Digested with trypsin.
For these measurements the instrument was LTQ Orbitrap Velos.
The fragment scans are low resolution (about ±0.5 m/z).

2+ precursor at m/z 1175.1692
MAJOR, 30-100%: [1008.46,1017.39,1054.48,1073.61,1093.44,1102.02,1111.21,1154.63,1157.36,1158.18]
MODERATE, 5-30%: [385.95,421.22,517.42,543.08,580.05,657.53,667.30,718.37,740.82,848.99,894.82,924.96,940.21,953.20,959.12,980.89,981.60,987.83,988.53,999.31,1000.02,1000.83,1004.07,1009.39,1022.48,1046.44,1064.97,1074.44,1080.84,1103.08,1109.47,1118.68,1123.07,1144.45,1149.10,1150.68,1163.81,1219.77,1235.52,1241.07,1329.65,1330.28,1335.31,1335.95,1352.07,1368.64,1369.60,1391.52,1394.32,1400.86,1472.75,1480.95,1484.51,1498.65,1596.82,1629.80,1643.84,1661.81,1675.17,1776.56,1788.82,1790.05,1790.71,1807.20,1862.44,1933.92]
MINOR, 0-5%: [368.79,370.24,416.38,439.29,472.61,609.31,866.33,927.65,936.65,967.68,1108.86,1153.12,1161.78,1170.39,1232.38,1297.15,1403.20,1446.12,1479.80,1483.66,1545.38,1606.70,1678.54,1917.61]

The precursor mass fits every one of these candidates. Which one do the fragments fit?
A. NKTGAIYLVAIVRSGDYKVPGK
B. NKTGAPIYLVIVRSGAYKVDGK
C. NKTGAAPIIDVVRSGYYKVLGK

C
Matched b and y ions per candidate: 6 for A, 9 for B and 22 for C.

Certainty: very high, 99%
Assigned peaks:
m/z 416.38: y4
m/z 927.65: y8
m/z 981.60: b10
m/z 1017.39: b19^2
m/z 1054.48: y20^2
m/z 1073.61: b20^2
m/z 1080.84: b11
m/z 1102.02: b21^2
m/z 1161.78: b12-H2O
m/z 1335.95: b13
m/z 1368.64: y12
m/z 1369.60: y12+i
m/z 1479.80: b15
m/z 1596.82: y14
m/z 1807.20: y16
m/z 1933.92: b18